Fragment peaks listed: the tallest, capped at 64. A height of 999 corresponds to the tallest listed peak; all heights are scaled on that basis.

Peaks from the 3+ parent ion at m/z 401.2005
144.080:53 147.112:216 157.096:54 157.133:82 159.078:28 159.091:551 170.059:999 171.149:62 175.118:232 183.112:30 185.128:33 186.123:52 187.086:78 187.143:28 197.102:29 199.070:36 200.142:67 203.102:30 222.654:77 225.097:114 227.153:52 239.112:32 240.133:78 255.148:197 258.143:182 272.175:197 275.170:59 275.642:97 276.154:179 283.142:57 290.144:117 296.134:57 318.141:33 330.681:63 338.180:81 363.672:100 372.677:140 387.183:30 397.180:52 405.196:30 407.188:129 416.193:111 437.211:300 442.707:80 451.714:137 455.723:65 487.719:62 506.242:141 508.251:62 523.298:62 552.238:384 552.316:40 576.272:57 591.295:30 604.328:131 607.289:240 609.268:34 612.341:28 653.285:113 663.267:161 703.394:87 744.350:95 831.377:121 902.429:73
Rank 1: WIASHTTEEK
Reliability: 99%
Formula: C53H80N14O18 | Monoisotopic mass: 1200.5775 Da | Error: +1.8 ppm | Precursor neutral mass: 1200.580 Da | Specificity: one end was not made by the enzyme
Peak assignments:
imm. W	159.091
y5	607.289
y1	147.112
a2	272.175
y2-H2O	258.143
y2	276.154
y4	506.242
y6^2	372.677
y8^2	451.714
y7-H2O^2	407.188
y7	831.377
y7^2	416.193
y6-H2O^2	363.672
y6	744.350
y8-H2O^2	442.707
y8	902.429
y9^2	508.251
internal-ASH	296.134
internal-ASHT	397.180
y3	405.196
y3^2	203.102
y3-H2O	387.183

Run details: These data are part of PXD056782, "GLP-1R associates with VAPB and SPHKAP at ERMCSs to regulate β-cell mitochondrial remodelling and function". organism=Rattus norvegicus. Conditions of this sample: material: beta cell line (insulinoma cells); extract: anti-FLAG co-immunoprecipitate, on-bead tryptic digest. Protein cleavage by trypsin. MS instrument: Q Exactive | fragmentation: HCD.